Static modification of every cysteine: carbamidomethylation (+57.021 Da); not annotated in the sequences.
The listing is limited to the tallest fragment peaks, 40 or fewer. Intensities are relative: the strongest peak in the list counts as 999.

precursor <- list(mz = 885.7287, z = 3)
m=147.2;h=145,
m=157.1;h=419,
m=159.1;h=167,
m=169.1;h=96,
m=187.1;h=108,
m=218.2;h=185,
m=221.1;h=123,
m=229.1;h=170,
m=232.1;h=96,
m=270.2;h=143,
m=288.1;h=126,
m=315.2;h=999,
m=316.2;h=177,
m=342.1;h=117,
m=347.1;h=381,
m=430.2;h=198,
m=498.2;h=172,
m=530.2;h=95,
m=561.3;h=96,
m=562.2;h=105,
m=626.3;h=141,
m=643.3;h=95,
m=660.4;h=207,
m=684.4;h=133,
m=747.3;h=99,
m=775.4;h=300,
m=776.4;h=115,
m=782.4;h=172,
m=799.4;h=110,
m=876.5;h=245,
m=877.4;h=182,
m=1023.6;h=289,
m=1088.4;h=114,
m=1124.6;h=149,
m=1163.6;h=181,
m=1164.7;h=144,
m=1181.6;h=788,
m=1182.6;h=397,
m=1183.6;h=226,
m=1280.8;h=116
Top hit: (+43.01)-LLNNWDVCADMVGTFTDTEDPAK - strong, 90%
Modifications: carbamylation on the N-terminus | Chemical formula: C113H171N29O41S2 | Monoisotopic mass: 2654.1629 Da | Mass error: +0.5 ppm | Backbone bonds with an ion: 15 of 22 | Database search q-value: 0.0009
Peaks accounted for: 147.2 y1 | 157.1 b1 | 159.1 Imm-W | 218.2 y2 | 270.2 b2 | 315.2 y3 | 430.2 y4 | 498.2 b4 | 643.3 y6-NH3 | 660.4 y6 | 684.4 b5 | 775.4 y7 | 776.4 y7+i | 782.4 b6-NH3 | 799.4 b6 or y15^2 | 876.5 y8 | 1023.6 y9 | 1124.6 y10 | 1181.6 y11 | 1182.6 y11+i | 1280.8 y12

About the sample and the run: Digestion enzyme: trypsin. The method of fragmentation was HCD. Fragment m/z values are accurate only to about 0.5.